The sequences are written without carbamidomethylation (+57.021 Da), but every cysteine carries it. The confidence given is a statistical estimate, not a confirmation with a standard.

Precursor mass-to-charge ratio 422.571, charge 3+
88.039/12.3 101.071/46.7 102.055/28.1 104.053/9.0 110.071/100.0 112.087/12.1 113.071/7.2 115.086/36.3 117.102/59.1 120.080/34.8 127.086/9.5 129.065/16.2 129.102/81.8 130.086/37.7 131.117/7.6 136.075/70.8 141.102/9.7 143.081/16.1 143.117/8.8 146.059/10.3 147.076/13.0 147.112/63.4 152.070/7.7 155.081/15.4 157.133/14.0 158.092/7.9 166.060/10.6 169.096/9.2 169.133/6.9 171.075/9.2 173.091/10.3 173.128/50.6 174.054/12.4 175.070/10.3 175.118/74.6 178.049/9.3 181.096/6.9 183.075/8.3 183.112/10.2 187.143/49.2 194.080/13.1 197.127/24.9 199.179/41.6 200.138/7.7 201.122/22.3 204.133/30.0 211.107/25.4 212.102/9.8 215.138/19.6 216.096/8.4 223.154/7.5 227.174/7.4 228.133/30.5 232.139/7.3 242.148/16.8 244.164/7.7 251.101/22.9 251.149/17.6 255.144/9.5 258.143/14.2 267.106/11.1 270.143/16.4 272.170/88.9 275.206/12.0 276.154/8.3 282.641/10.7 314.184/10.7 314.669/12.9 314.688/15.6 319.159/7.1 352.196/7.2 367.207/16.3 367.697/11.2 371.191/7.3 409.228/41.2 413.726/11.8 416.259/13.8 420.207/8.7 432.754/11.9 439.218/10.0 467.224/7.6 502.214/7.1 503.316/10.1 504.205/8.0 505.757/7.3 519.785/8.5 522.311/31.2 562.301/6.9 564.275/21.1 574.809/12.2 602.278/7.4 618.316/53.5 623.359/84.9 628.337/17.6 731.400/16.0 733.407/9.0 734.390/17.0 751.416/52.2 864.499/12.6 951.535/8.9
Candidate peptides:
#1 VQSSLQTLHPR	high
Modified residues: none; Elemental formula: C54H92N18O17; Monoisotopic mass: 1264.6888 Da; Intensity explained: 35%; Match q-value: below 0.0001; Taxon: Sparus aurata; Precursor neutral mass: 1264.691 Da
Annotated peaks:
110.071 H immonium
272.170 y2
623.359 y5
175.118 y1
751.416 y6
101.071 Q immonium
409.228 y3
522.311 y4
228.133 b2
211.107 b2-NH3
734.390 y6-NH3
367.207 y6-H2O++
864.499 y7
574.809 y10-H2O++
112.087 R-NH3 immonium
432.754 y7++
367.697 y6-NH3++
255.144 y2-NH3
733.407 y6-H2O
951.535 y8
519.785 y9++
158.092 y1-NH3
200.138 a2
352.196 TLH internal

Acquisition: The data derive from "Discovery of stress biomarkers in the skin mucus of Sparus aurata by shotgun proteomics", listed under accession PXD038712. Species of origin: Sparus aurata. Sample details: material: skin mucus; treatment: hypoxia. Protein cleavage by trypsin. For these measurements the instrument was Q Exactive.